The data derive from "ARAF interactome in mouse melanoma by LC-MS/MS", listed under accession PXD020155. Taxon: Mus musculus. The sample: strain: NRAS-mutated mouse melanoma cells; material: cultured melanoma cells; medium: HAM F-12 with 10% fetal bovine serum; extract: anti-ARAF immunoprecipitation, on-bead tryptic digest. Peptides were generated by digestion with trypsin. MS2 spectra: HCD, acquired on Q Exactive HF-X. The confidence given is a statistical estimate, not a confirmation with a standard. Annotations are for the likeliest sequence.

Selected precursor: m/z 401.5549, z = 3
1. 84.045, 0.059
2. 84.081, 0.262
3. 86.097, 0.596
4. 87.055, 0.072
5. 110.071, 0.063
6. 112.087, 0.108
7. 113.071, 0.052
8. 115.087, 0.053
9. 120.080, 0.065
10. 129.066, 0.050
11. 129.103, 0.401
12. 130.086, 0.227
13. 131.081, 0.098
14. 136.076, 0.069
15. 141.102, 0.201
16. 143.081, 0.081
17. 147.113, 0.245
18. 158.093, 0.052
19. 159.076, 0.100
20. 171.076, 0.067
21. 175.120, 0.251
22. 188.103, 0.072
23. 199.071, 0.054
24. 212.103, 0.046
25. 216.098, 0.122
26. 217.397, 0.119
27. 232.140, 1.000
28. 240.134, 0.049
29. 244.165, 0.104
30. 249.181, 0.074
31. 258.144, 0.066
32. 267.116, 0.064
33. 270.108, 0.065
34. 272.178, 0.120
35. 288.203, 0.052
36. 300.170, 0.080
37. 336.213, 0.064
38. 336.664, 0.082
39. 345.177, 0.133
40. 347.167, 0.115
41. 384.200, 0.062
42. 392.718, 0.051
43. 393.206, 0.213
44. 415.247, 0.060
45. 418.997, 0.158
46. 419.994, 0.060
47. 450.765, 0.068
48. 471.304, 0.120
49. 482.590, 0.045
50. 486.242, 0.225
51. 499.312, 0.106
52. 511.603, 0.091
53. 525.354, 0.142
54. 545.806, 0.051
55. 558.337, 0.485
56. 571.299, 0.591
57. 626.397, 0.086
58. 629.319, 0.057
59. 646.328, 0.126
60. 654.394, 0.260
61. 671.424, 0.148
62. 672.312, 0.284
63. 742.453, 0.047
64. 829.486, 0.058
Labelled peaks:
84.08	imm(K-NH3)
86.10	imm(L/I)
87.06	a_1
112.09	imm(R-NH3)
129.10	y_1-H2O
130.09	y_1-NH3
147.11	y_1
188.10	a_2
199.07	b_2-NH3
216.10	b_2
244.17	y_2
336.21	y_6²⁺
415.25	y_8²⁺
450.77	y_9²⁺
471.30	y_4
558.34	y_5
654.39	y_6-NH3
671.42	y_6
742.45	y_7
829.49	y_8
Proposed sequence: NTSASALSARPK
Posterior probability: 0.99
Mods: none
Molecular formula: C49H87N17O18
Calculated monoisotopic mass: 1201.6415 Da
Mass error: +1.1 ppm
Explained intensity: 39%
Protein match: Probable ATP-dependent RNA helicase DDX20 (Ddx20, Q9JJY4)
Organism: Mus musculus
Measured neutral mass: 1201.643 Da
Order not shown by the fragments: N1-T2, A9-R10